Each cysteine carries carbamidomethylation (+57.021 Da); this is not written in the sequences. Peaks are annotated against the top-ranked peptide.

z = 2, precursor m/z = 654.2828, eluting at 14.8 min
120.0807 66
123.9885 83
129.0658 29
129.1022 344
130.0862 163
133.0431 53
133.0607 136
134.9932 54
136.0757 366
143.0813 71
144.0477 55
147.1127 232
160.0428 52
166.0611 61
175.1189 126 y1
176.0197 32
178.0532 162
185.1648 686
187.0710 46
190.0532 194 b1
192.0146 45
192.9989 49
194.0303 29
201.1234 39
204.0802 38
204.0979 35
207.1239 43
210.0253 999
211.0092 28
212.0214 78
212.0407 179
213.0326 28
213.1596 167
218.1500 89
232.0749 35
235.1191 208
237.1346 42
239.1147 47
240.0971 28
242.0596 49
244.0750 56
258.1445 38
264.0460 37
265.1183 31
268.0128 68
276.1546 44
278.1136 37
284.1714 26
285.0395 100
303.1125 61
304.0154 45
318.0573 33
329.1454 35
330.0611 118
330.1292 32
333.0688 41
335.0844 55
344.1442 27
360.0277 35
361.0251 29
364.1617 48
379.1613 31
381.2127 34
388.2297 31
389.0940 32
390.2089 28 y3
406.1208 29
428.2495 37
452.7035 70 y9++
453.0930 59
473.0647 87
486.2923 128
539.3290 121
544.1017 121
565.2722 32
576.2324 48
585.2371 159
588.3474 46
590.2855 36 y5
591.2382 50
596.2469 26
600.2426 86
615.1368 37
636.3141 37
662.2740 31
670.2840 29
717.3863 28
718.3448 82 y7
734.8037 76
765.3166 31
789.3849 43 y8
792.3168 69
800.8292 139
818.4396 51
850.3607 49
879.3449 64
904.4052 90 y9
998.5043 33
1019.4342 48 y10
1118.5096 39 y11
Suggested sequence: [Acetyl]-M[Oxidation]VDDAGAAESQR (prob. 0.90)
Elemental formula: C50H82N16O23S
Calculated monoisotopic mass: 1306.5459 Da
Precursor mass error: +3.9 ppm
Bond coverage: 8 of 11
Protein: Oocyte-expressed protein homolog (OOEP, A6NGQ2)
Protein positions: 1-12
Organism: Homo sapiens
Neutral mass: 1306.551 Da
Order taken from the database: G6-A7, A8-E9, S10-Q11

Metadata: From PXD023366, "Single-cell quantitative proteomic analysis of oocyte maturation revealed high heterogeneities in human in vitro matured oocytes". Sample: Homo sapiens. Sample details: material: oocyte (single cell); time: metaphase II; treatment: in vitro maturation. Digestion: trypsin. MS/MS on Q Exactive HF, fragmentation by HCD.